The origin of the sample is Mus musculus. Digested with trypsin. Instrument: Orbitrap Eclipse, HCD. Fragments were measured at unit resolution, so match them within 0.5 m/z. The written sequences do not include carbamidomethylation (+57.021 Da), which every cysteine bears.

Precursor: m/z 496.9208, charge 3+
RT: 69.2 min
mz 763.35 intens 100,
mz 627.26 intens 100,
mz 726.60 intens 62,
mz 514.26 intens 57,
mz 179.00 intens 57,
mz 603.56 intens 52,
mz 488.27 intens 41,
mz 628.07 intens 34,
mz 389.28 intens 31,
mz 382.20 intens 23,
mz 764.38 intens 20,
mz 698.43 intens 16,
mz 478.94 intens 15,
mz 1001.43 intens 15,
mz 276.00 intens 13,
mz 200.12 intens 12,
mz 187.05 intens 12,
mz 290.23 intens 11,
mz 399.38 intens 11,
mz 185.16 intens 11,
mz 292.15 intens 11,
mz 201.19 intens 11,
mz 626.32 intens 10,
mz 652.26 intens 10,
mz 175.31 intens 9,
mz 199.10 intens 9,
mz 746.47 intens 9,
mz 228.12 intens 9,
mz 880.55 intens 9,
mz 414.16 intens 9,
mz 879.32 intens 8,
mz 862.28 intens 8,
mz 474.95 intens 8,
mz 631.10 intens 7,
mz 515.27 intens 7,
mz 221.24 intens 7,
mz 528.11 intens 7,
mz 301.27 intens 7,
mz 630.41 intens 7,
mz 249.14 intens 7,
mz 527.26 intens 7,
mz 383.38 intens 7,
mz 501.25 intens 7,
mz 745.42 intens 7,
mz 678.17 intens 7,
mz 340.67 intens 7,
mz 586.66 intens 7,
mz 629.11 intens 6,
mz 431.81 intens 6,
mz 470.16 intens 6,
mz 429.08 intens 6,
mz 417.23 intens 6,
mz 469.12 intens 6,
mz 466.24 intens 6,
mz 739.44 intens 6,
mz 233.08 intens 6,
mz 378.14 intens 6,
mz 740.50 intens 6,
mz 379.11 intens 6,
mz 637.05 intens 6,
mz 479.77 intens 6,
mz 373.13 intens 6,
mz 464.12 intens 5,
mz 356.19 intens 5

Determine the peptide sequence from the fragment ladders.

Taking the precursor at m/z 496.9208 with its charge of 3+, we get a neutral mass of 1487.741 Da.

y series, reading in from the C-terminus, initial value water plus a proton (19.018):
y1 175.31: +156.29 = R
y2 290.23: +114.92 = D
y3 389.28: +99.05 = V
y5 603.56: +214.28 = a gap that could be D + V, or L/I + T
y6 763.35: +159.79 = C(+57.02)
From the last y ion to the intact peptide (MH+): 725.40 = an unassigned stretch

b series read N-terminus first; origin at a proton (1.007):
b? 399.38: +398.37 = an unassigned stretch
b? 514.26: +114.88 = D
b? 627.26: +113.00 = L/I
b? 726.60: +99.34 = V
b? 1001.43: +274.83 = a gap that could be C(+57.02) + D, or F + K/Q, or K/Q + M(+15.99)

The complement of y 603.56 lies 115.23 from b 1001.43: D
The complement of y 389.28 lies 99.05 from b 1001.43: V

These steps get as far as [398.37 Da]DLVCDVVDR, leaving the gaps open. L = Leu or Ile.

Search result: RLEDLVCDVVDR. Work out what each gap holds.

398.37: RLE, 398.228 by calculation
The peptide's calculated mass is 1487.740 Da.

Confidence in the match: 0.99
Explained peaks: y1 +R (175.31) | y2 +D (290.23) | y3 +V (389.28) | y5 +DV (603.56) | y6 +C (763.35) | y7 2+ +V (431.81) | b3 +RLE (399.38) | b3 2+ (200.12) | b4 +D (514.26) | b5 +L (627.26) | b6 +V (726.60) | b8 +CD (1001.43) | b8 2+ (501.25) | y6-H2O (745.42) | y6-NH3 (746.47) | y6 2+ or b3-NH3 (382.20) | y4 or y8 2+ (488.27) | b4 13C (515.27) | b5 13C (628.07) | y6 13C (764.38)